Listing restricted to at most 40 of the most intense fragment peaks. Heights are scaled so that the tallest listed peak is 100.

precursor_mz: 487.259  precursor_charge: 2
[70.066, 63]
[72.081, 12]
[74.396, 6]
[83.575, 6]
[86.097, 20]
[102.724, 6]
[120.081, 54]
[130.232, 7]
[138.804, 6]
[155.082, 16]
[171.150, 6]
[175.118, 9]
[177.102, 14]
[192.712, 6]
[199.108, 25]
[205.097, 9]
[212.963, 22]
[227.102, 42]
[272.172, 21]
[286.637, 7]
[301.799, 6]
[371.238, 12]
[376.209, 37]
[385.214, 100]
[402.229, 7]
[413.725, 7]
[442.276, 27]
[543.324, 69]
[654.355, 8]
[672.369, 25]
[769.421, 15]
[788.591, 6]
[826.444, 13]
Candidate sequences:
1. FGPETAVPR (confident, 99%)
Modifications: none
Explained intensity: 84%
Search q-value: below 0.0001
Protein match: Coenzyme Q10A (COQ10A, F6QTR5)
Neutral mass: 972.503 Da
Identified fragments:
70.066  immonium P
72.081  immonium V
120.081  immonium F
155.082  int. GP
175.118  y1
177.102  a2
199.108  int. PE-CO
205.097  b2
227.102  int. PE
272.172  y2
371.238  y3
376.209  y7-H2O^2+
385.214  y7^2+
413.725  y8^2+
442.276  y4
543.324  y5
654.355  y6-H2O
672.369  y6
769.421  y7
826.444  y8

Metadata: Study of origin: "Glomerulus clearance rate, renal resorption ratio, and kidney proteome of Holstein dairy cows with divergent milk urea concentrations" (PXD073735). Origin (species): Bos taurus. Conditions of this sample: strain: German Holstein; material: kidney cortex and medulla; medium: total mixed ration, 15% crude protein. Protein cleavage by trypsin. Measured on Q Exactive HF.